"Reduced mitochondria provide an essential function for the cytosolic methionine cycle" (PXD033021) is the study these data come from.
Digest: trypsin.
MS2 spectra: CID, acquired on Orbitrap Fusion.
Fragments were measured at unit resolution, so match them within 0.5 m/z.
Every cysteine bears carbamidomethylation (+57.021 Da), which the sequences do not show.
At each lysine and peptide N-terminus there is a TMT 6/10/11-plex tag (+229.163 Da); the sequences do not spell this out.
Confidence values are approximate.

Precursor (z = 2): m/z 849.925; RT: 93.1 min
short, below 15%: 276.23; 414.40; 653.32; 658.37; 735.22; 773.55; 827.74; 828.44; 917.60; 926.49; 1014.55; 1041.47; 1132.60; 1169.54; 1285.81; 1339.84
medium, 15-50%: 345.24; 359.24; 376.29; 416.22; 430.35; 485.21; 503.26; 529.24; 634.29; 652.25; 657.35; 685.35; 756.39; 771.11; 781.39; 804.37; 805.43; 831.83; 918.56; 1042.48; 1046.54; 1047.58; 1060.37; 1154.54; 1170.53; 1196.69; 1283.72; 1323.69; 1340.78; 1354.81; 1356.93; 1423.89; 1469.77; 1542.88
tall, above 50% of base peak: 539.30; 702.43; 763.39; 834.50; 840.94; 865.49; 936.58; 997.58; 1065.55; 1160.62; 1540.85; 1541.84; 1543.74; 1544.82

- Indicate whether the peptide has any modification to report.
  None.

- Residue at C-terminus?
  K, that is, lysine.

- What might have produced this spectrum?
  DASMEAYYYK
Confidence in the match: 99%

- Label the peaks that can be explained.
  y1: 376.29
y2: 539.30
y3: 702.43
y4: 865.49
y5: 936.58
y6: 1065.55
y7: 1196.69
y8: 1283.72
y9: 1354.81
b1: 345.24
b2: 416.22
b3: 503.26
b4: 634.29
b5: 763.39
b6: 834.50
b7: 997.58
b8: 1160.62
b9: 1323.69
y1-NH3: 359.24
y3-NH3: 685.35
y5-H2O: 918.56
y6-H2O: 1047.58
b3-H2O: 485.21
a8: 1132.60
precursor-H2O^2+: 840.94

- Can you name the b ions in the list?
  b1, b2, b3, b4, b5, b6, b7, b8 and b9.

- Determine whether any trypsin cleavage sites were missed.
  It has none.